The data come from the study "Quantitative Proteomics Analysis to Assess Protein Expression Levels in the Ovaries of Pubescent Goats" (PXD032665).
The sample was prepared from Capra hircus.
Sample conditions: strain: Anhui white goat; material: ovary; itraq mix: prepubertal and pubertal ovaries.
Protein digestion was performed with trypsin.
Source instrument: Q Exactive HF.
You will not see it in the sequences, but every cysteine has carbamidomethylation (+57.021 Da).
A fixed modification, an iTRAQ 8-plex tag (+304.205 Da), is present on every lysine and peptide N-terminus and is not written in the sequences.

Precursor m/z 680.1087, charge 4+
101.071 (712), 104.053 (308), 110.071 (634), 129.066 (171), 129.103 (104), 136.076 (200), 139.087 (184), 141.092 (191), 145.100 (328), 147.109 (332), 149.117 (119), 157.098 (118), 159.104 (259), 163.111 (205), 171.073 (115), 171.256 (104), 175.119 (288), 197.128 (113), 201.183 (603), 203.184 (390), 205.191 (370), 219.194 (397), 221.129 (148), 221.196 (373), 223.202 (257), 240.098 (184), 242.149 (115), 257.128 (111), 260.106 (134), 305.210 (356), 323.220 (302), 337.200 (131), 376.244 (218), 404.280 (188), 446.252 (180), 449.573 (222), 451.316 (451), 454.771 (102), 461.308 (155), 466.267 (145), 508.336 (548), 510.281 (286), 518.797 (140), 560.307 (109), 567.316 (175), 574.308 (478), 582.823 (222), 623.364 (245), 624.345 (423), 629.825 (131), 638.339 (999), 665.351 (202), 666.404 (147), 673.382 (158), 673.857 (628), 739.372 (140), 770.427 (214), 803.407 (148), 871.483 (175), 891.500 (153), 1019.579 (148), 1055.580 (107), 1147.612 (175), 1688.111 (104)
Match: RPDFAQQQAMQQLTFDGK
P(correct): 0.99
Close rivals: -
Mods: only the fixed ones; Formula: C105[13C]14H189N33[15N]2O35S; Explained intensity: 43%; Bond coverage: 14 of 17; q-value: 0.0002
Peak labels:
m/z 451.316: y1
m/z 508.336: y2
m/z 623.364: y3
m/z 770.427: y4
m/z 871.483: y5
m/z 461.308: b1
m/z 673.382: b3
m/z 337.200: b3²⁺
m/z 891.500: b5
m/z 446.252: b5²⁺
m/z 510.281: b6²⁺
m/z 1147.612: b7
m/z 574.308: b7²⁺
m/z 638.339: b8²⁺
m/z 673.857: b9²⁺
m/z 739.372: b10²⁺
m/z 803.407: b11²⁺
m/z 629.825: b8-NH3²⁺
m/z 665.351: b9-NH3²⁺
m/z 101.071: imm Q
m/z 104.053: imm M
m/z 305.210: cleaved tag